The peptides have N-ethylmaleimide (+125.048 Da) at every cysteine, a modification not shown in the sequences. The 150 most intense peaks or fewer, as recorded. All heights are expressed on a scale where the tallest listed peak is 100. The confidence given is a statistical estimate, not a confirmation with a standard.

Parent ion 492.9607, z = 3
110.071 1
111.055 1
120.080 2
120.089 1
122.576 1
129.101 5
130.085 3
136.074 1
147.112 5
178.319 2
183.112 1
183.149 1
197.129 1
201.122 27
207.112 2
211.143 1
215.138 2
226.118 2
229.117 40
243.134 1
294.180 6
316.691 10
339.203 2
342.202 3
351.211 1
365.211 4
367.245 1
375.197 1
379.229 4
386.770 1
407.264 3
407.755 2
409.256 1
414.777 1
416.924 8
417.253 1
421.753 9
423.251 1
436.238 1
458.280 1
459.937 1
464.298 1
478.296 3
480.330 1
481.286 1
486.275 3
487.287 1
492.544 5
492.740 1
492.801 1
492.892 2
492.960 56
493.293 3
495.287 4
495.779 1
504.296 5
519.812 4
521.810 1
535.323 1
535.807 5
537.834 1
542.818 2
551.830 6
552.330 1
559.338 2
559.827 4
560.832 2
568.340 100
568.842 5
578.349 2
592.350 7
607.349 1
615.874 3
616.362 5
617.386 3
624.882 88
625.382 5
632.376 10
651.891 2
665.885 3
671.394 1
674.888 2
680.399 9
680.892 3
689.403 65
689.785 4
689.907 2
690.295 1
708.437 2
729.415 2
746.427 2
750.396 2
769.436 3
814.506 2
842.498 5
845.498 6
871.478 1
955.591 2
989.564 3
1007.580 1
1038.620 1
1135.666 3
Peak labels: 110.071 is Imm-H; 120.080 is Imm-F; 129.101 is y1-18; 130.085 is y1-17; 147.112 is y1; 183.149 is int(LP-28); 201.122 is a2; 211.143 is int(LP); 215.138 is int(EL-28); 226.118 is int(PQ); 229.117 is b2; 243.134 is int(EL); 294.180 is y2; 316.691 is y5^2; 339.203 is int(PQL); 342.202 is b3; 367.245 is int(PLR); 379.229 is y9^3; 407.264 is y3; 416.924 is y10^3; 423.251 is b7^2; 459.937 is y11^3; 480.330 is int(LPLR); 487.287 is p-17^3; 492.960 is p^3; 493.293 is p^3 isotope; 519.812 is y8^2; 535.323 is y4; 535.807 is b9^2; 559.827 is y9-17^2; 568.340 is y9^2; 568.842 is y9^2 isotope; 592.350 is b10^2; 616.362 is y10-17^2; 624.882 is y10^2; 625.382 is y10^2 isotope; 632.376 is y5; 665.885 is b11^2; 680.399 is y11-18^2; 689.403 is y11^2; 689.907 is y11^2 isotope; 708.437 is b6; 729.415 is int(PLRHPQ); 769.436 is y6; 845.498 is b7; 1038.620 is y8; 1135.666 is y9
Candidate: VELPLRHPQLFK [firm, 99%]
Formula: C70H113N19O16; Theoretical neutral mass: 1475.8613 Da; Explained intensity: 82%; Backbone bonds with an ion: 10 of 11; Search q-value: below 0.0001; Observed mass: 1475.860 Da; Termini: one end was not made by the enzyme; Order taken from the database: L5-R6

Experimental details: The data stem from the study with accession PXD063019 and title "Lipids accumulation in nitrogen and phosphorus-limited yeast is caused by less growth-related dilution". The study's record names Yarrowia lipolytica and Rhodotorula toruloides. Sample conditions: strain: IFO0880; material: cells; method: label-free data-dependent acquisition, Orbitrap Fusion Lumos. Digestion was done with trypsin. Frag. method: HCD.